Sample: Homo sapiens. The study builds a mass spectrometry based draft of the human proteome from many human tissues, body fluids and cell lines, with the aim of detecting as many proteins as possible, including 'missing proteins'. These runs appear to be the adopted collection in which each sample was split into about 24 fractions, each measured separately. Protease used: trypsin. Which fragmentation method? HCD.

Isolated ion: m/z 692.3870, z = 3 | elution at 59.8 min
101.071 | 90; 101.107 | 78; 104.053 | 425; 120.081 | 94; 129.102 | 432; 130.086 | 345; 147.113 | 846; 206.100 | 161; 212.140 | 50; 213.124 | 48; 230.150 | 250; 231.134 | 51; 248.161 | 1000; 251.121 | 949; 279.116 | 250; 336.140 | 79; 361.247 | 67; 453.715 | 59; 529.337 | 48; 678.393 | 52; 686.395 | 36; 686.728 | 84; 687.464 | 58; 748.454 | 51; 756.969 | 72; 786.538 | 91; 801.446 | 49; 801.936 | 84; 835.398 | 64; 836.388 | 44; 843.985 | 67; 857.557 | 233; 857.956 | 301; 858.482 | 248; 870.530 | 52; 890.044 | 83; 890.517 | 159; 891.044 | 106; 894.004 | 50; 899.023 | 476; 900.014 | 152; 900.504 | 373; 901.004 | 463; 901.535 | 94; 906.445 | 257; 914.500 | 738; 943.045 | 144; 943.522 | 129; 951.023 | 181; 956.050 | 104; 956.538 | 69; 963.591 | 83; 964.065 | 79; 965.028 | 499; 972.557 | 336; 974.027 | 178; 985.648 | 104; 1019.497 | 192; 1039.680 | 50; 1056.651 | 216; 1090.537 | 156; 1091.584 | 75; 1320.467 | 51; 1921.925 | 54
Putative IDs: {"MFGIDRDAIAQAVRGLITK": 0.99}
Mods: none | Chemical formula: C91H155N27O26S | Theoretical neutral mass: 2074.1357 Da | Precursor error: +1.7 ppm | Cleavages seen: 10 of 18 | Protein's organism: Homo sapiens | Neutral mass: 2074.139 Da | Order not fixed by the main ion series: I4-A8, A12-L16
Interpreted peaks:
  248.16 y2
  251.12 a2
  147.11 y1
  914.50 b17++
  965.03 b18++
  899.02 y17++
  129.10 y1-H2O
  104.05 imm(M)
  130.09 y1-NH3
  972.56 y18++
  857.96 b16++
  279.12 b2
  230.15 y2-H2O
  857.56 y8
  1056.65 y10
  1019.50 b9
  890.52 y17-NH3++
  1090.54 b10
  120.08 imm(F)
  101.07 imm(Q)
  336.14 b3
  101.11 imm(K)
  361.25 y3
  453.72 b8++
  231.13 y2-NH3